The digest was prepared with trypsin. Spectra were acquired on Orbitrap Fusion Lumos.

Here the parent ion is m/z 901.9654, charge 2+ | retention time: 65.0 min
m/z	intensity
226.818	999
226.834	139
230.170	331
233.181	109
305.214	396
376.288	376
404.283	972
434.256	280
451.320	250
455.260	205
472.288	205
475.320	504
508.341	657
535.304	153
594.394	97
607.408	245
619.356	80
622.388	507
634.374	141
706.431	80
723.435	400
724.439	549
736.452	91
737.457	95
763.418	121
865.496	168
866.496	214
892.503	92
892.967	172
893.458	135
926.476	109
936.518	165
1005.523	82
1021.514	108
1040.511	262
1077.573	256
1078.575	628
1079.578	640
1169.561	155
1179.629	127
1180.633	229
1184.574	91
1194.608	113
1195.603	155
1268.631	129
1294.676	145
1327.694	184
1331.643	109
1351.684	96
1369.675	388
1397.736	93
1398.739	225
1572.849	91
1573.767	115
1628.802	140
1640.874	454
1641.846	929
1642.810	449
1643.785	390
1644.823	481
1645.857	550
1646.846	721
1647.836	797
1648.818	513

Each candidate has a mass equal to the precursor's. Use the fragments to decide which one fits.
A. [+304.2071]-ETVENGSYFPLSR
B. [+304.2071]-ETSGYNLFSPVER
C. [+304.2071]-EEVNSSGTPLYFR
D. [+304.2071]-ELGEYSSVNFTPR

A, that is, [+304.2071]-ETVENGSYFPLSR. The counts of b and y ions that match are 15 for A, 5 for B, 3 for C and 3 for D.

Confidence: very strong
Explained peaks: 305.214 [tag ion], 434.256 [b(1)], 455.260 [y(4)-NH3], 472.288 [y(4)], 535.304 [b(2)], 619.356 [y(5)], 634.374 [b(3)], 763.418 [b(4)], 892.967 [parent-H2O²⁺], 893.458 [parent-NH3²⁺], 926.476 [y(8)], 1021.514 [b(7)], 1040.511 [y(9)], 1169.561 [y(10)], 1184.574 [b(8)], 1268.631 [y(11)], 1331.643 [b(9)], 1369.675 [y(12)], 1628.802 [b(12)]